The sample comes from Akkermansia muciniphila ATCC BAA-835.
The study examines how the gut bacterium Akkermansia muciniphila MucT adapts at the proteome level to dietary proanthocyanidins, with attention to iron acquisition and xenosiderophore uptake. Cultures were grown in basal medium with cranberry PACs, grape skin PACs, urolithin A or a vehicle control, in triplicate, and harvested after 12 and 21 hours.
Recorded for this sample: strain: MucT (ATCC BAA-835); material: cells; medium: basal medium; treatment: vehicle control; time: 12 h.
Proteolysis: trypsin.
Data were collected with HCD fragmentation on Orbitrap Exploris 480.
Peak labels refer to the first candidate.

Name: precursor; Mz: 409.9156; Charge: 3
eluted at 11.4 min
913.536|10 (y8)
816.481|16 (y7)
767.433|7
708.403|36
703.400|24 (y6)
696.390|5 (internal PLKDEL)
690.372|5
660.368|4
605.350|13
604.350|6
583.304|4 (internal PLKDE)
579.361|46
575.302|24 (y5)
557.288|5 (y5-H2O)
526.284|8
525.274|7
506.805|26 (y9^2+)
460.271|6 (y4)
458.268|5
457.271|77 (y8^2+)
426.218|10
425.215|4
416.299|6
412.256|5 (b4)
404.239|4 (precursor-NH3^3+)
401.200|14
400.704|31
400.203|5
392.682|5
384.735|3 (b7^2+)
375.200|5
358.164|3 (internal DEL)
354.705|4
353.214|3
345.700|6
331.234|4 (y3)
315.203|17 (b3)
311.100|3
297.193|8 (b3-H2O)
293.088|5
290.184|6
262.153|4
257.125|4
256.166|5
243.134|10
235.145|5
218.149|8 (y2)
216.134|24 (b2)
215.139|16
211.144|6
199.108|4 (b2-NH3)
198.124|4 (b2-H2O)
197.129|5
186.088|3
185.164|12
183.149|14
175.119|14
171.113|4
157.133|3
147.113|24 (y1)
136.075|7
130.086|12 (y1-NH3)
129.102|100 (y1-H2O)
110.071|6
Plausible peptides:
- SKVPLKDELAK - confident
PTMs: none | Molecular formula: C55H98N14O17 | Monoisotopic mass: 1226.7234 Da | Precursor mass error: +1.2 ppm | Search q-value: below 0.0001 | Species: Akkermansia muciniphila | Order not fixed by the main ion series: S1-K2